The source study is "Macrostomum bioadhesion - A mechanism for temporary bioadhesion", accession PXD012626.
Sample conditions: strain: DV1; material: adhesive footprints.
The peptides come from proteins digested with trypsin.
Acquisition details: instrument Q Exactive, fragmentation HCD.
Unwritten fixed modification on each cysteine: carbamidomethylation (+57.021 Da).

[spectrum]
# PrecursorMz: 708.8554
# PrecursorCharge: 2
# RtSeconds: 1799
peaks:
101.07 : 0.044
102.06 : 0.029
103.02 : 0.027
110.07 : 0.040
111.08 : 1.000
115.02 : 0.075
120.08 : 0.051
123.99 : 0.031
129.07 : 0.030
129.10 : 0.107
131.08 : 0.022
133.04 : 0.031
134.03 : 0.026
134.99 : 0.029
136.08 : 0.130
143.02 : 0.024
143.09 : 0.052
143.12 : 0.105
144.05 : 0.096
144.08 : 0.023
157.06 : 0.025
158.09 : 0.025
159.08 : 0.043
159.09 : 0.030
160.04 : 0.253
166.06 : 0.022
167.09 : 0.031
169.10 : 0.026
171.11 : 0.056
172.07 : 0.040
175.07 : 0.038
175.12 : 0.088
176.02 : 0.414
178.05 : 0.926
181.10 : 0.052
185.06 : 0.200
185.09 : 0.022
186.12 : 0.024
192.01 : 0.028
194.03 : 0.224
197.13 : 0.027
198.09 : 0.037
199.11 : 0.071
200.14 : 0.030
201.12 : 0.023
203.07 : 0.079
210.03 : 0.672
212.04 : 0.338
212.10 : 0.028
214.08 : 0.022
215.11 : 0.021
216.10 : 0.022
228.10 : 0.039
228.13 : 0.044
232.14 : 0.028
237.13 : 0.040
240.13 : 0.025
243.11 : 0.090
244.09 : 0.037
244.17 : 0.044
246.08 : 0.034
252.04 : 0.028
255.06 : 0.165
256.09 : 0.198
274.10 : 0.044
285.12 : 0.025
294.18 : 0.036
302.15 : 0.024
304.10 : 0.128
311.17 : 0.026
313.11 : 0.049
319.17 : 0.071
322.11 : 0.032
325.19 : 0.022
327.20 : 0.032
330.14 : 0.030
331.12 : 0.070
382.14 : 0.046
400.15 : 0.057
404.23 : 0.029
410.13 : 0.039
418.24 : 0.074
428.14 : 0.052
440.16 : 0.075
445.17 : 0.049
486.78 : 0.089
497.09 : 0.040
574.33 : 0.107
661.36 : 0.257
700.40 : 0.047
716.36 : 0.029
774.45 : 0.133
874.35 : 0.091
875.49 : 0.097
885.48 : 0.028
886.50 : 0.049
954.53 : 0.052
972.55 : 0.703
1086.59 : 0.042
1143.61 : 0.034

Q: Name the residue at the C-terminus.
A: That is arginine (R).

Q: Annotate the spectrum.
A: 175.12 y1 +R, 232.14 y2 +G, 319.17 y3 +S, 418.24 y4 +V, 574.33 y6 +GV, 661.36 y7 +S, 774.45 y8 +L, 875.49 y9 +T, 972.55 y10 +P, 486.78 y10(2+), 1086.59 y11 +N, 1143.61 y12 +G, 203.07 b2 +DS, 274.10 b3 +A, 331.12 b4 +G, 445.17 b5 +N, 158.09 y1-NH3, 215.11 y2-NH3, 302.15 y3-NH3, 954.53 y10-H2O, 185.06 b2-H2O, 256.09 b3-H2O, 313.11 b4-H2O, 428.14 b5-NH3, 175.07 a2, 198.09 int. SAG-H2O, 216.10 int. SAG, 243.11 int. AGN

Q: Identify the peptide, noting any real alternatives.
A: DSAGNPTLSGVVSGR
Probability: 99%

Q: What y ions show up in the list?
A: y1, y2, y3, y4, y6, y7, y8, y9, y10, y11 and y12.